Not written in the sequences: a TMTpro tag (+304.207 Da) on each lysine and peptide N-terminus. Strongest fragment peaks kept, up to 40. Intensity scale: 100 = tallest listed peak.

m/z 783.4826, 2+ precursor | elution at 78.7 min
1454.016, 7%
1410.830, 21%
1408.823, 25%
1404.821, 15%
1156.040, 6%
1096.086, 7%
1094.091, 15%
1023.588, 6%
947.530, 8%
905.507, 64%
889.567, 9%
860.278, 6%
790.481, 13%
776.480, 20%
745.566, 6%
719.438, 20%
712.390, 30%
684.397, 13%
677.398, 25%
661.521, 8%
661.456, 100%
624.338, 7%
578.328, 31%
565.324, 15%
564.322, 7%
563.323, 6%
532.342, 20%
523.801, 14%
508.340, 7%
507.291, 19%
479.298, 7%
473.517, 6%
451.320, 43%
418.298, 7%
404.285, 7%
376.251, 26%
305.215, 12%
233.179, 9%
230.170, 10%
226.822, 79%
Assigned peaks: 451.320 is y1+ +K, 661.456 is y3+ +PI, 776.480 is y4+ +D, 889.567 is y5+ +L, 376.251 is b1+ +A, 507.291 is b2+ +M, 578.328 is b3+ +A, 677.398 is b4+ +V, 790.481 is b5+ +L, 905.507 is b6+ +D, 479.298 is a2+, 305.215 is cleaved tag
Suggested sequence: AMAVLDPIK (99%)
PTMs: only the fixed ones
Precursor mass error: -0.1 ppm
Share of listed intensity explained: 49%
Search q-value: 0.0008
Residues whose order the peaks leave open: P7-I8

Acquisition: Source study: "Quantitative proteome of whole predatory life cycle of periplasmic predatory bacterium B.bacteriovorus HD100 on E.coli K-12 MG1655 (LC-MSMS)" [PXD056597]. The biological source of the sample is Bdellovibrio bacteriovorus HD100. Experimental condition: strain: HD100 and K-12 MG1655; material: cell pellet; genotype: wild type; medium: Ca/HEPES buffer. The sample was digested using trypsin. MS/MS acquired on Orbitrap Fusion Lumos.